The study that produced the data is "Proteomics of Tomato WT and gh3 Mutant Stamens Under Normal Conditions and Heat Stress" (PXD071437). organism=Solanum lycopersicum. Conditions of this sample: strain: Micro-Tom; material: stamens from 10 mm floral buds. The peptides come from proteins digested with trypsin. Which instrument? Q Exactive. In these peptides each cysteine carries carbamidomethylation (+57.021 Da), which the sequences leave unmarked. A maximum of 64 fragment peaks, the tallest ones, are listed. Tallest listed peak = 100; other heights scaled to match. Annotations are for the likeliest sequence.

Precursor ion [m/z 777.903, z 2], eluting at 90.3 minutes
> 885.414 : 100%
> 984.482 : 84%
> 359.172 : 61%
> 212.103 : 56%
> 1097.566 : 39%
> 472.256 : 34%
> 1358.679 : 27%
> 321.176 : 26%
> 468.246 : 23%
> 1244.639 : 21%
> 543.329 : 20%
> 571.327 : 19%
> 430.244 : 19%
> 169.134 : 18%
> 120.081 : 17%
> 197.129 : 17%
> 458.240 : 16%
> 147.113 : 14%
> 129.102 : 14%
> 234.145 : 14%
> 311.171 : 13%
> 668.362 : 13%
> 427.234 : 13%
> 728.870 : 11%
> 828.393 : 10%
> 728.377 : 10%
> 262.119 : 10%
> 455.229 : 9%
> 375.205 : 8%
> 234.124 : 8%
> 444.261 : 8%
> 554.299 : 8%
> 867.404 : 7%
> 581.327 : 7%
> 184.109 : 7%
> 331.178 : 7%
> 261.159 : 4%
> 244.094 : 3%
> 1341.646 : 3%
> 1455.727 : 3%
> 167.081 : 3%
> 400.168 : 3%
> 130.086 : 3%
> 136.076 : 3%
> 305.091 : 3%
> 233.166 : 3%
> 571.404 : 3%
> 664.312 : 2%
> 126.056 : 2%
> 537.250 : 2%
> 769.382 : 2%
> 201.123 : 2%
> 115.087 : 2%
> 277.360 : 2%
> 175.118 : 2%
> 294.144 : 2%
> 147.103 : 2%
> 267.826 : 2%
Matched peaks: y1 at 147.11 | y2 at 234.15 | y3 at 321.18 | y4 at 468.25 | y5 at 581.33 | y6 at 668.36 | y7 at 828.39 | y8 at 885.41 | y9 at 984.48 | y10 at 1097.57 | y11 at 1244.64 | y12 at 1358.68 | y13 at 1455.73 | b2 at 197.13 | b3 at 311.17 | b4 at 458.24 | b5 at 571.33 | y1-H2O at 129.10 | y1-NH3 at 130.09 | y8-H2O at 867.40 | y12-NH3 at 1341.65 | b3-NH3 at 294.14 | b5-NH3 at 554.30 | a2 at 169.13 | a4 at 430.24 | a5 at 543.33 | internal-PN-CO at 184.11 | internal-SL at 201.12 | internal-PN at 212.10 | internal-FL-CO at 233.17 | internal-NF-CO at 234.12 | internal-FL at 261.16 | internal-NF at 262.12 | internal-GCS at 305.09 | internal-PNF at 359.17 | internal-NFL at 375.21 | internal-PNFL at 472.26 | F immonium at 120.08
Assignment: VPNFLVGCSLFSSK (0.99)
Mods: only the fixed ones
Calculated mass: 1553.7912 Da
Cleavages seen: 13 of 13
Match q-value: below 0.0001
Protein match: Peptidase A1 domain-containing protein (LOC101259161, A0A3Q7HVV9)
Organism: Solanum lycopersicum
Measured neutral mass: 1553.791 Da